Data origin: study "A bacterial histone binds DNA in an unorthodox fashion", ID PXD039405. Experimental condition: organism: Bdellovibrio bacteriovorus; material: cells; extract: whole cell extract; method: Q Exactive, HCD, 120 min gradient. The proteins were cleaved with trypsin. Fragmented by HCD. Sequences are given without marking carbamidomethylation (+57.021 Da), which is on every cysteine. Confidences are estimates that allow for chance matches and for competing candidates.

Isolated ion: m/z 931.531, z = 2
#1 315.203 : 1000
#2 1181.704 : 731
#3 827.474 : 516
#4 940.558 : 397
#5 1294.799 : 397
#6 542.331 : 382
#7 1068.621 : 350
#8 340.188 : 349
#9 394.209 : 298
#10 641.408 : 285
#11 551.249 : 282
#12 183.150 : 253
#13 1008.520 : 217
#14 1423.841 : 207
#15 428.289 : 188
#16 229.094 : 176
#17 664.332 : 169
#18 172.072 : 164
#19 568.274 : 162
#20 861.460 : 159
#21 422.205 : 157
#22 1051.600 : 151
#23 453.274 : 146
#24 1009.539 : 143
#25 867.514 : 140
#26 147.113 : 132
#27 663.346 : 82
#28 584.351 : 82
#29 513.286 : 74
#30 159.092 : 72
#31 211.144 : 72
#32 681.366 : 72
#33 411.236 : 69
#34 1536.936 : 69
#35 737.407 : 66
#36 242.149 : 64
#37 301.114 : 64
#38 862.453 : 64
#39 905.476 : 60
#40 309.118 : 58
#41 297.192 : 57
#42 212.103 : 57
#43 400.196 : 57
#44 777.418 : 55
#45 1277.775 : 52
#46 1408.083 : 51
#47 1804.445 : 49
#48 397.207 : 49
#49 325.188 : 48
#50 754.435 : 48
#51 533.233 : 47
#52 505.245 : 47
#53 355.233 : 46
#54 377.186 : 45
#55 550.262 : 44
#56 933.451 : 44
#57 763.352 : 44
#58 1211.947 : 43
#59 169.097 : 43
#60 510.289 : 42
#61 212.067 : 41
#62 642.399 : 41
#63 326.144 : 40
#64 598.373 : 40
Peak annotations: y1 +K (147.113), y3 +PA (315.203), y4 +L (428.289), y5 +N (542.331), y6 +V (641.408), y7 +W (827.474), y8 +L (940.558), y9 +Q (1068.621), y10 +L (1181.704), y11 +I (1294.799), y12 +E (1423.841), y13 +L (1536.936), b2 +NG (172.072), b3 +G (229.094), b4 +P (326.144), b6 +LE (568.274), b7 +I (681.366), y3-H2O (297.192), y9-NH3 (1051.600), y11-NH3 (1277.775), b3-NH3 (212.067), b4-NH3 (309.118), b5-NH3 (422.205), b6-H2O (550.262), b6-NH3 (551.249), b7-H2O (663.346), b7-NH3 (664.332), b8-NH3 (777.418), b9-NH3 (905.476), int(PA) (169.097), int(PL-CO) (183.150), int(PL) (211.144), int(GGP) (212.103), int(LQ) (242.149), int(NLP) (325.188), int(PLE) (340.188), int(ILQ) (355.233), int(GPLE) (397.207), int(WVN) (400.196), int(PLEI) (453.274), int(LWVN) (513.286), Imm-W (159.092)
Likeliest peptide: NGGPLEILQLWVNLPAK - 99%
Mods: none; Elemental formula: C87H140N22O23; Theoretical neutral mass: 1861.0462 Da; Share of listed intensity explained: 81%; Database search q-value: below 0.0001; Protein: Putative pirin-related protein (Bd0309, Q6MQZ2); Species: Bdellovibrio bacteriovorus; Order taken from the database: N1-G2, P15-A16